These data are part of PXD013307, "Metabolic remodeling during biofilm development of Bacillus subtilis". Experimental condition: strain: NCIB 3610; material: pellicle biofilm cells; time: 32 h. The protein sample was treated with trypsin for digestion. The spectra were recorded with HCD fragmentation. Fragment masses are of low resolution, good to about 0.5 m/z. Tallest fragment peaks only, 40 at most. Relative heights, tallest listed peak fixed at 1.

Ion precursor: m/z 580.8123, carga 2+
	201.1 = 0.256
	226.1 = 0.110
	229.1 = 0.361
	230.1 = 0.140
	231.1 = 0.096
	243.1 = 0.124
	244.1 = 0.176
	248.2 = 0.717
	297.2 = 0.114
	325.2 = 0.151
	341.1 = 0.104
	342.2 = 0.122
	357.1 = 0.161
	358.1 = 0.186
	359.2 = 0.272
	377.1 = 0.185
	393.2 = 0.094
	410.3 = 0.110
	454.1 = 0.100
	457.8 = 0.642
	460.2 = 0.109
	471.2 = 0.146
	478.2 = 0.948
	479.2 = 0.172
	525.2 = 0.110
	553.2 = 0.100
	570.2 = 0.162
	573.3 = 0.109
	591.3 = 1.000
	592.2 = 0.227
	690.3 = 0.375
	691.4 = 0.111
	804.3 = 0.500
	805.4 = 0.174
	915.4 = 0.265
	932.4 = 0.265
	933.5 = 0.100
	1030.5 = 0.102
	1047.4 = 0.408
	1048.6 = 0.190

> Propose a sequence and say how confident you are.
  LDQNVITETK (99%)

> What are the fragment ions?
ion	m/z
y2	248.2
y3	377.1
y4	478.2
y5	591.3
y6	690.3
y7	804.3
y8	932.4
y9	1047.4
b2	229.1
b3	357.1
b4	471.2
b5	570.2
y3-H2O	359.2
y4-H2O	460.2
y5-H2O	573.3
y8-H2O(2+)	457.8
y9-NH3	1030.5
b4-NH3	454.1
b5-NH3	553.2
a2	201.1
y4 iso1	479.2
y5 iso1	592.2
y6 iso1	691.4
y7 iso1	805.4
y8 iso1	933.5
y9 iso1	1048.6

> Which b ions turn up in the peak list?
b2, b3, b4 and b5.